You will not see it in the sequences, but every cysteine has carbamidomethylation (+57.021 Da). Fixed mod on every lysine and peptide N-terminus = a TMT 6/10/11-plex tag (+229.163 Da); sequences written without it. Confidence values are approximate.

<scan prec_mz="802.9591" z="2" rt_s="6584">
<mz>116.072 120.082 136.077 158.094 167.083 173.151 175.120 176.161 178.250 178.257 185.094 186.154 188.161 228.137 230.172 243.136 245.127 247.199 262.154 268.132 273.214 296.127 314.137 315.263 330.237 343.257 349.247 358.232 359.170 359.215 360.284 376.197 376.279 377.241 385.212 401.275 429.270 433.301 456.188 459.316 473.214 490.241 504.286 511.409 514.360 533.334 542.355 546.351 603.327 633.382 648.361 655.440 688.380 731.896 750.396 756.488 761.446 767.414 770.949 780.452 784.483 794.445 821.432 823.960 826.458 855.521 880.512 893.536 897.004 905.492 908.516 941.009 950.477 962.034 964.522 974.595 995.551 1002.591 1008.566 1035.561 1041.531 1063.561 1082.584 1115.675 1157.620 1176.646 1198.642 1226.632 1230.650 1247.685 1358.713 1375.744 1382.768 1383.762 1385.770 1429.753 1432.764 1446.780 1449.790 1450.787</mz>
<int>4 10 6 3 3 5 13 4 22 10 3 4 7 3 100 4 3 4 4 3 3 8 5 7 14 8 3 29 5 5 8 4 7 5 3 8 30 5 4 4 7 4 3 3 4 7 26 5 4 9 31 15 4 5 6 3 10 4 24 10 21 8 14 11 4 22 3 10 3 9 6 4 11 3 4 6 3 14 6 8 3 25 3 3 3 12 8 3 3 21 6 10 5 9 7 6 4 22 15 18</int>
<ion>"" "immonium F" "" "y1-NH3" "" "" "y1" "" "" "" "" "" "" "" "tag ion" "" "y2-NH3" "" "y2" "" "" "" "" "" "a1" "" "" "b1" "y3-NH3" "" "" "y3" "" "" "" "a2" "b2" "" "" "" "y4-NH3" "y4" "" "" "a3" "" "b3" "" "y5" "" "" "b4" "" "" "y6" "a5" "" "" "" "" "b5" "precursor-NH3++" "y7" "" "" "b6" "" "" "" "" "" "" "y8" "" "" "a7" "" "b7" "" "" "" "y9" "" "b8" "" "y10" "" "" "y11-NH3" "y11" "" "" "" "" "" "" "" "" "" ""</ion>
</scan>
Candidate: QAILEAFLNNSR
Confidence: 99%
Lower-ranked matches: n/a
PTMs: only the fixed ones
Formula: C68[13C]4H118N19[15N]O21
Calculated monoisotopic mass: 1603.8885 Da
Precursor mass error: +9.4 ppm
Matched intensity: 49%
Bonds covered: 11 of 11
Source protein: 3'-5' exonuclease DinG (dinG, B8FZZ1)
Protein positions: 785-796
Protein's organism: Desulfitobacterium hafniense

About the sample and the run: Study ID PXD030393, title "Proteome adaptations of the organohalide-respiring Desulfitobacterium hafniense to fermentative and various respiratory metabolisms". Sample from Desulfitobacterium hafniense DCB-2. The sample: strain: DCB-2; material: cells; extract: OFF-Gel peptide fraction; fraction: 07. The peptides result from digestion with trypsin. These are HCD spectra acquired on Orbitrap Fusion Lumos.